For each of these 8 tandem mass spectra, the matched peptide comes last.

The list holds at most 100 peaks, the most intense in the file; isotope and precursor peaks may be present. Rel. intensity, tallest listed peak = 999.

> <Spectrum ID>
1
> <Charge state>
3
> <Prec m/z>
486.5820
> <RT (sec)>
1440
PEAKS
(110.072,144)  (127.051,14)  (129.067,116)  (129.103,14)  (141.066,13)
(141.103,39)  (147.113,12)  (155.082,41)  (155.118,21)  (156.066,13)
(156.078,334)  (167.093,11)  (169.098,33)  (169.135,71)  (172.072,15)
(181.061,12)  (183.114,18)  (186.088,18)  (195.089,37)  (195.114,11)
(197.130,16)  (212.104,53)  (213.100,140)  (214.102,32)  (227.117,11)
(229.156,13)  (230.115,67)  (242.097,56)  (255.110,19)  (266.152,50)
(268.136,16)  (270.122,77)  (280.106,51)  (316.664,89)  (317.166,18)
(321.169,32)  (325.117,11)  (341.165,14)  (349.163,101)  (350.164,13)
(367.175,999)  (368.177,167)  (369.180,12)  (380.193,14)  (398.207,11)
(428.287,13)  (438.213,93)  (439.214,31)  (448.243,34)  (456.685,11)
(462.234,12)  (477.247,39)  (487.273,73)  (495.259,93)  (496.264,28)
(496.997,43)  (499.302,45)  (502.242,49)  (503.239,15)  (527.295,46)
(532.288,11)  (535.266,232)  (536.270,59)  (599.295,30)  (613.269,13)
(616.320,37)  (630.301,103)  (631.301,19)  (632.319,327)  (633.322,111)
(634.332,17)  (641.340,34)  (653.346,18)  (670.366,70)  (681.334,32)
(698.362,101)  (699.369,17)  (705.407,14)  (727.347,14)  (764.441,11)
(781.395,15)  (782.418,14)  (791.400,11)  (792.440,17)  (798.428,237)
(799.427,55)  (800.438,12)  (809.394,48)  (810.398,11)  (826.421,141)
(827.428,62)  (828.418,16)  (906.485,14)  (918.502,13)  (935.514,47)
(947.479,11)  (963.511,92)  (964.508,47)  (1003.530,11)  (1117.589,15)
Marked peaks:
156.078: y1
213.100: y2
270.122: y3
367.175: y4
438.213: y5
535.266: y6
268.136: y6 2+
632.319: y7
316.664: y7 2+
129.067: b2
186.088: b3
630.301: b7
727.347: b8
826.421: b9
195.089: y2-H2O
349.163: y4-H2O
613.269: b7-NH3
809.394: b9-NH3
798.428: a9
141.103: PA-CO internal
155.082: PG internal
169.098: PA internal
169.135: PV-CO internal
172.072: GN internal
195.114: PP internal
197.130: PV internal
212.104: PGG internal
266.152: PPA internal
380.193: PAPGG internal
477.247: PPAPGG internal
110.072: imm(H)
214.102: y2 M+1
317.166: y7 2+ M+1
350.164: y4-H2O M+1
368.177: y4 M+1
369.180: y4 M+2
439.214: y5 M+1
536.270: y6 M+1
631.301: b7 M+1
633.322: y7 M+1
799.427: a9 M+1
810.398: b9-NH3 M+1
827.428: b9 M+1
Hits:
#1 GAGNSSRPVPPAPGGH: 0.99
Order taken from the database: G1-A2, N4-R7

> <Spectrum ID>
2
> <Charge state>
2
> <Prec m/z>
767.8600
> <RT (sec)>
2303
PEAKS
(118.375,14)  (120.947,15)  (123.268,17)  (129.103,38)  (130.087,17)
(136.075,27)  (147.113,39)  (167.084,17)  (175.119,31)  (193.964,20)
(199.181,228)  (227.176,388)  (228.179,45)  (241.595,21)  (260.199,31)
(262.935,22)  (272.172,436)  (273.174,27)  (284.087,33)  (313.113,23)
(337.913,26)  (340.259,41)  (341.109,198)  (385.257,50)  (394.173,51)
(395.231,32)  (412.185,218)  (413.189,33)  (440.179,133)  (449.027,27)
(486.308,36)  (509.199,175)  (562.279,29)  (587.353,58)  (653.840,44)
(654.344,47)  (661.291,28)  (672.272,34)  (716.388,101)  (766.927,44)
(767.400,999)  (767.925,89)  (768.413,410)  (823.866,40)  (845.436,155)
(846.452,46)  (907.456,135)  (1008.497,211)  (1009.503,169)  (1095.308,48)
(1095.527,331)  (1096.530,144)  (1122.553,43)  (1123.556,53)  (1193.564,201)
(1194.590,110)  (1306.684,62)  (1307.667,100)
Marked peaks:
175.119: y1
272.172: y2
385.257: y3
486.308: y4
587.353: y5
716.388: y6
845.436: y7
1008.497: y8
1095.527: y9
1194.590: y10
284.087: b3
341.109: b4
440.179: b5
509.199: b6-H2O
672.272: b7-H2O
313.113: a4
412.185: a5
136.075: imm(Y)
273.174: y2 M+1
413.189: a5 M+1
1009.503: y8 M+1
1096.530: y9 M+1
Hits:
#1 [Gln->pyro-Glu]-QGDGVSYEETTIPR: 0.99
Order taken from the database: Q1-D3

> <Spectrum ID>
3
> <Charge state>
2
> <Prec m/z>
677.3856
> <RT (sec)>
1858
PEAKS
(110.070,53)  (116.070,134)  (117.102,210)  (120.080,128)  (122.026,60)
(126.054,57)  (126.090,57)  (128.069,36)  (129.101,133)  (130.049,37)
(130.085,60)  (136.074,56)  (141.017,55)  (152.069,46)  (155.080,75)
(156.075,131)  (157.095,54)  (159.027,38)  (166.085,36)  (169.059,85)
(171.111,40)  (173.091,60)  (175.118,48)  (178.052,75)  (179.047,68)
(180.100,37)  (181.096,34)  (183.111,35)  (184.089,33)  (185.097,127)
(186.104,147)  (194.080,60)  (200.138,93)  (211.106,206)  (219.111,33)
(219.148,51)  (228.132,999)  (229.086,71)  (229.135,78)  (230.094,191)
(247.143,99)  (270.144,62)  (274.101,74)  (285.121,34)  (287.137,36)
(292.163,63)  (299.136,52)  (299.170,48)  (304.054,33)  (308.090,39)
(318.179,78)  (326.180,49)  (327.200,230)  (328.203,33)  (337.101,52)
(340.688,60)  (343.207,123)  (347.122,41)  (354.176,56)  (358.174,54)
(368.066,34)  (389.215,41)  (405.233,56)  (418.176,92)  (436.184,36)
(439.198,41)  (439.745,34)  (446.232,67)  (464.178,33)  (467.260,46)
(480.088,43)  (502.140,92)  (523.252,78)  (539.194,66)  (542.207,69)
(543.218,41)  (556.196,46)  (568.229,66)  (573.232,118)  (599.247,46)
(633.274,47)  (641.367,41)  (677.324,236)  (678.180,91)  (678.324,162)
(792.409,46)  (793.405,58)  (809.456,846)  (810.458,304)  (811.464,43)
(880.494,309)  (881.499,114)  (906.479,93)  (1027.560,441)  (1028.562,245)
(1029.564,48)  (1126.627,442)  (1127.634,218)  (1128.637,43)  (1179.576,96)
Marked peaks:
175.118: y1
343.207: y3
641.367: y6
809.456: y8
405.233: y8 2+
880.494: y9
1027.560: y10
1126.627: y11
228.132: b2
327.200: b3
326.180: y3-NH3
211.106: b2-NH3
200.138: a2
219.111: FA internal
219.148: VF-CO internal
247.143: VF internal
299.170: NAL internal
318.179: VFA internal
354.176: APAN internal
467.260: PANAL internal
120.080: imm(F)
229.135: b2 M+1
328.203: b3 M+1
810.458: y8 M+1
811.464: y8 M+2
881.499: y9 M+1
1028.562: y10 M+1
1029.564: y10 M+2
1127.634: y11 M+1
1128.637: y11 M+2
Hits:
#1 VQVFAPANALPAR: 0.99
Order taken from the database: V1-Q2, P6-A7, N8-L10, P11-A12

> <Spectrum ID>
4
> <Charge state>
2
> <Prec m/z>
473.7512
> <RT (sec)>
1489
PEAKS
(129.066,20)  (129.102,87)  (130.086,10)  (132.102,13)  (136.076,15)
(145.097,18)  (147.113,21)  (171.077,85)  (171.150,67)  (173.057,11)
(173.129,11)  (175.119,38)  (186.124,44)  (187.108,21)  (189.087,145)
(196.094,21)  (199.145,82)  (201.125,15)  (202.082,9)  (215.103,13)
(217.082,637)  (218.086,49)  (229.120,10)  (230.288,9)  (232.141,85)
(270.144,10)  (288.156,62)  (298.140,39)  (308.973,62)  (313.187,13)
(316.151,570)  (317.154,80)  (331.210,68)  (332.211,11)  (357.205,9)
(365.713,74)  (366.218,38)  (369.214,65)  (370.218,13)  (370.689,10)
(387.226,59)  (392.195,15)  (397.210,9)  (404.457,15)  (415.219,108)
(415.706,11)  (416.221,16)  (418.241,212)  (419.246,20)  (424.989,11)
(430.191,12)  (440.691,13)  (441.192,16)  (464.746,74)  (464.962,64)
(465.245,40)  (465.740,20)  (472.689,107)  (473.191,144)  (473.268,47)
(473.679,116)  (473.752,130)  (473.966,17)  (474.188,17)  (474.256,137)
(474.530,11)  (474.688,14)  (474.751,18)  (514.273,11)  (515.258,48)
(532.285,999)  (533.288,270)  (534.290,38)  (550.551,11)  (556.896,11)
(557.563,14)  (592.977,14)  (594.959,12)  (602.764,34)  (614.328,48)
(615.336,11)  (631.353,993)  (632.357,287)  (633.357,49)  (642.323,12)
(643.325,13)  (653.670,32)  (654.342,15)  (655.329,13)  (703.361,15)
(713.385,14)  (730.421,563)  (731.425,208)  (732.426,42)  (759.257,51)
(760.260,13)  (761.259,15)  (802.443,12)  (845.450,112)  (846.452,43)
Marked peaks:
175.119: y1
232.141: y2
331.210: y3
418.241: y4
532.285: y5
631.353: y6
730.421: y7
365.713: y7 2+
845.450: y8
217.082: b2
316.151: b3
415.219: b4
514.273: y5-H2O
515.258: y5-NH3
614.328: y6-NH3
357.205: y7-NH3 2+
298.140: b3-H2O
397.210: b4-H2O
189.087: a2
288.156: a3
387.226: a4
464.746: precursor-H2O 2+
473.752: precursor 2+
171.150: VV-CO internal
187.108: SV internal
199.145: VV internal
202.082: NS internal
215.103: DV internal
313.187: VVN internal
218.086: b2 M+1
317.154: b3 M+1
332.211: y3 M+1
366.218: y7 2+ M+1
416.221: b4 M+1
419.246: y4 M+1
465.245: precursor-H2O 2+ M+1
474.256: precursor 2+ M+1
533.288: y5 M+1
534.290: y5 M+2
615.336: y6-NH3 M+1
632.357: y6 M+1
633.357: y6 M+2
731.425: y7 M+1
732.426: y7 M+2
846.452: y8 M+1
Hits:
#1 TDVVNSVGR: 0.99
Order taken from the database: none

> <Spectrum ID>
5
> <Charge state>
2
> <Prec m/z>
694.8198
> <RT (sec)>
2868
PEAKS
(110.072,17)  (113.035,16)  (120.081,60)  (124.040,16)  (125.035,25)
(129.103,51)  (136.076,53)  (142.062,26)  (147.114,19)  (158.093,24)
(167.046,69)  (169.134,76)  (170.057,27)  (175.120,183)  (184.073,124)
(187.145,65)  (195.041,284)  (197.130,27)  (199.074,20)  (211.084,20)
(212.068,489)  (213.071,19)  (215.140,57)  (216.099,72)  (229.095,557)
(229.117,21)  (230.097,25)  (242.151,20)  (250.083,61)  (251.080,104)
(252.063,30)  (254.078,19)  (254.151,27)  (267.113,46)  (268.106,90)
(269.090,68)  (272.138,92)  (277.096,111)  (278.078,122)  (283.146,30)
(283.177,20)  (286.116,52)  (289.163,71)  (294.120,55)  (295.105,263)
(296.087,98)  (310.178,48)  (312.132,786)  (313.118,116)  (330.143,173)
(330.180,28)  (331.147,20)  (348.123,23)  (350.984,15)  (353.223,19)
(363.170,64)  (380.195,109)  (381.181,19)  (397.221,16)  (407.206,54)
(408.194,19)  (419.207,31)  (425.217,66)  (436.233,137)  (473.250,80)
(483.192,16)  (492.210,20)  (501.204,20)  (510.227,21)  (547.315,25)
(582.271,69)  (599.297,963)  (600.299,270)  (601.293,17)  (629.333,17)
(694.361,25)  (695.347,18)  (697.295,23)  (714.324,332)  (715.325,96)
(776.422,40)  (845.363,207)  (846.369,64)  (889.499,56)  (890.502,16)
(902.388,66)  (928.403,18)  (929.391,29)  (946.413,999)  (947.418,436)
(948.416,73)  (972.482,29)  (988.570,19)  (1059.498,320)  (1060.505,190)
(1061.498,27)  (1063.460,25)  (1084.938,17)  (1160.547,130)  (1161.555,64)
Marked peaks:
175.120: y1
289.163: y2
436.233: y3
599.297: y4
714.324: y5
845.363: y6
946.413: y7
1059.498: y8
1160.547: y9
229.095: b2
330.143: b3
158.093: y1-NH3
272.138: y2-NH3
419.207: y3-NH3
582.271: y4-NH3
697.295: y5-NH3
928.403: y7-H2O
929.391: y7-NH3
211.084: b2-H2O
212.068: b2-NH3
312.132: b3-H2O
313.118: b3-NH3
425.217: b4-H2O
187.145: TI-CO internal
197.130: TI-H2O internal
215.140: TI internal
216.099: NT internal
348.123: TMD internal
120.081: imm(F)
136.076: imm(Y)
213.071: b2-NH3 M+1
230.097: b2 M+1
331.147: b3 M+1
600.299: y4 M+1
715.325: y5 M+1
846.369: y6 M+1
947.418: y7 M+1
948.416: y7 M+2
1060.505: y8 M+1
1161.555: y9 M+1
Hits:
#1 NNTITMDYFNR: 0.99
Order taken from the database: none

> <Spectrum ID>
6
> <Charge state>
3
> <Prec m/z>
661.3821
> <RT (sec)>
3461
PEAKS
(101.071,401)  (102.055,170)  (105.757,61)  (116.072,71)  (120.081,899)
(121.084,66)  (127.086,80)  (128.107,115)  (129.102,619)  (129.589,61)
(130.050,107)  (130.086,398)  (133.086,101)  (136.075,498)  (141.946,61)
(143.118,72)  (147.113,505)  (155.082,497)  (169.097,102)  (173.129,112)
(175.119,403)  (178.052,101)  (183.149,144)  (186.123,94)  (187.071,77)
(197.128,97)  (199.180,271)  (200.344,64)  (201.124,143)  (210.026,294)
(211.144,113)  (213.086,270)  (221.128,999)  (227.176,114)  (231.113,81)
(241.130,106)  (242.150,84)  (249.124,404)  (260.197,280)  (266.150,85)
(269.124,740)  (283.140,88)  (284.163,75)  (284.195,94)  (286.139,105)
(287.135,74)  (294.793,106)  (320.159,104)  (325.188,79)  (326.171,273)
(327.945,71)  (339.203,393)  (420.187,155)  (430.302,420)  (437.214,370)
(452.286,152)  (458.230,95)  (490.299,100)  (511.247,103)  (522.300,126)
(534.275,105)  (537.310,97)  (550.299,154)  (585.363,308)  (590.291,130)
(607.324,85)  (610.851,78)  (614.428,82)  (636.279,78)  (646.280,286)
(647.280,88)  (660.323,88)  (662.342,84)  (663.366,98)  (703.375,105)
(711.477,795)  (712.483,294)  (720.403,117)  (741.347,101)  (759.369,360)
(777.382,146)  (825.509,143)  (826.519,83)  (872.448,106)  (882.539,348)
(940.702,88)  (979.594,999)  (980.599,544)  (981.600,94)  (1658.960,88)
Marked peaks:
147.113: y1
260.197: y2
430.302: y4
614.428: y6
711.477: y7
825.509: y8
882.539: y9
979.594: y10
490.299: y10 2+
249.124: b2
320.159: b3
777.382: b8
129.102: y1-H2O
130.086: y1-NH3
231.113: b2-H2O
646.280: b7-H2O
759.369: b8-H2O
872.448: b9-H2O
221.128: a2
127.086: PG-CO internal
155.082: PG internal
169.097: PA internal
183.149: LP-CO internal
199.180: LL-CO internal
211.144: LP internal
227.176: LL internal
242.150: AIG internal
269.124: PGN internal
283.140: NPA internal
284.195: GLL internal
286.139: DGL internal
339.203: PAIG internal
437.214: PGNPA internal
452.286: PAIGI internal
550.299: PGNPAI internal
120.081: imm(F)
121.084: imm(F) M+1
647.280: b7-H2O M+1
712.483: y7 M+1
826.519: y8 M+1
980.599: y10 M+1
981.600: y10 M+2
Hits:
#1 TFAATDGLLLPGNPAIGILK: 0.99
Order taken from the database: T1-F2, A4-L8, A15-I16, G17-I18

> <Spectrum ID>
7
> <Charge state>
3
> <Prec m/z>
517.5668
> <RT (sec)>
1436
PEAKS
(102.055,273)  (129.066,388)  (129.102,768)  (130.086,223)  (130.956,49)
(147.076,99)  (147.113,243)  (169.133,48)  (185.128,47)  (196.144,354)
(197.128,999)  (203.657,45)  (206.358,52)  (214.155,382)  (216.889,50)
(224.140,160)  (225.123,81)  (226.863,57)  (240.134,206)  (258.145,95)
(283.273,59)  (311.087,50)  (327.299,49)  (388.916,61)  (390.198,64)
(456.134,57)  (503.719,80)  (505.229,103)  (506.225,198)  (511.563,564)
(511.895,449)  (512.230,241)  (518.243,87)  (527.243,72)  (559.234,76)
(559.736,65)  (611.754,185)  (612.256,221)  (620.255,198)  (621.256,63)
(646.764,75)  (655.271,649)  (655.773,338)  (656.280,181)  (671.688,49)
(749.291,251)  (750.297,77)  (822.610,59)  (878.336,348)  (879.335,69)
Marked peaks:
147.113: y1
390.198: y3
505.229: y4
620.255: y5
749.291: y6
878.336: y7
503.719: y8 2+
611.754: y10 2+
655.271: y11 2+
129.102: y1-H2O
130.086: y1-NH3
258.145: y2-H2O
559.234: y9-H2O 2+
646.764: y11-NH3 2+
224.140: b2-H2O
225.123: b2-NH3
527.243: b5-H2O
214.155: a2
511.563: precursor-H2O 3+
102.055: imm(E)
511.895: precursor-H2O 3+ M+1
512.230: precursor-H2O 3+ M+2
559.736: y9-H2O 2+ M+1
612.256: y10 2+ M+1
621.256: y5 M+1
655.773: y11 2+ M+1
656.280: y11 2+ M+2
750.297: y6 M+1
879.335: y7 M+1
Hits:
#1 QISSEKEEDDNEK: 0.99
Order taken from the database: Q1-I2, S4-E5, N11-E12

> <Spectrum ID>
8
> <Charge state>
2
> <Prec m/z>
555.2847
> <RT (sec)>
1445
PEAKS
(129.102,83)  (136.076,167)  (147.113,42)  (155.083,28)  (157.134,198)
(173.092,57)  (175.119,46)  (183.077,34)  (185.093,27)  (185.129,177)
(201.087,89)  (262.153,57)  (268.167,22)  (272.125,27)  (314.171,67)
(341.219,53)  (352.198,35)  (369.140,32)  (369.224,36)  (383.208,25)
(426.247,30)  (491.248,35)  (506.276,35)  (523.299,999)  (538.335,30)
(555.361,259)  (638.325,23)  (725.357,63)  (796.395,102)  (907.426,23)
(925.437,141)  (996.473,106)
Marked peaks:
175.119: y1
369.224: y3
426.247: y4
523.299: y5
262.153: y5 2+
638.325: y6
725.357: y7
796.395: y8
925.437: y9
996.473: y10
185.129: b2
314.171: b3
352.198: y3-NH3
506.276: y5-NH3
907.426: y9-H2O
157.134: a2
155.083: PG internal
173.092: AE-CO internal
183.077: AE-H2O internal
201.087: AE internal
272.125: AEA internal
Hits:
#1 LAEASDPGPPR: 0.99
Order taken from the database: none

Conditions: Species of origin: Homo sapiens. Peptide fragmentation: HCD.